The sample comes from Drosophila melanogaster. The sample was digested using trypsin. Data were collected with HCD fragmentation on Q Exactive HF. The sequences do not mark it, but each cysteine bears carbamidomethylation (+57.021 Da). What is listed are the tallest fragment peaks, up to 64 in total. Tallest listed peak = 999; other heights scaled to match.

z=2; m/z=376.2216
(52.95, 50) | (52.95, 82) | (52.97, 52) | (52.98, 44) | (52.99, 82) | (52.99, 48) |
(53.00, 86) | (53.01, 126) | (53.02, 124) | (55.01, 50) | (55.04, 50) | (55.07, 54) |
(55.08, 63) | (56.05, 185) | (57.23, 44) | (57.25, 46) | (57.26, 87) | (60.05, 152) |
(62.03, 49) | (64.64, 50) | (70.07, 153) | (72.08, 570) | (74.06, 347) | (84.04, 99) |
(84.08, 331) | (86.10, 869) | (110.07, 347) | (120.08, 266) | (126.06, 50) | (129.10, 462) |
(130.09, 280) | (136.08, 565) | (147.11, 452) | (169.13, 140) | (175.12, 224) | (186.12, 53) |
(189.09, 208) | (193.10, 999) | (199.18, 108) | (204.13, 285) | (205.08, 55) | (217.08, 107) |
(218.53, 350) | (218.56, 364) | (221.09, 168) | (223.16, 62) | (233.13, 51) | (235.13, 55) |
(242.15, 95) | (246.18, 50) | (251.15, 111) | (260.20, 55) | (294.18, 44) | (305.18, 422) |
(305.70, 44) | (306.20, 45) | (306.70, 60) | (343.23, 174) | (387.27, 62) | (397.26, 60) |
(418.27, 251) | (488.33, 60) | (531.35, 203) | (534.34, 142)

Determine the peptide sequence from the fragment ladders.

The precursor ion at m/z 376.2216 carries charge 2+, so its neutral mass is 750.429 Da.

The y-ion series, read from the C-terminus, with a start of 19.018 (water plus a proton):
y1 147.11: +128.09 = K
y2 204.13: +57.02 = G
y3 305.18: +101.05 = T
y4 418.27: +113.09 = L/I
y5 531.35: +113.08 = L/I
From the last y ion to the whole peptide (MH+): 220.09 = possibly G + Y (order not shown)

These steps get as far as [gap 220.09]LLTGK, leaving the gaps open. L is written for L/I.

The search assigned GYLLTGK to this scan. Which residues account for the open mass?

GY accounts for the 220.09 gap (calc. 220.085).
Whole peptide: calculated 750.428 Da, measured 750.429.

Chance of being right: 99%
Interpreted peaks: 74.06 Imm-T, 84.08 Imm-K-NH3, 86.10 Imm-L/I, 129.10 y1-H2O, 130.09 y1-NH3, 136.08 Imm-Y, 147.11 y1, 186.12 y2-H2O, 193.10 a2, 204.13 y2, 221.09 b2, 305.18 y3, 418.27 y4, 531.35 y5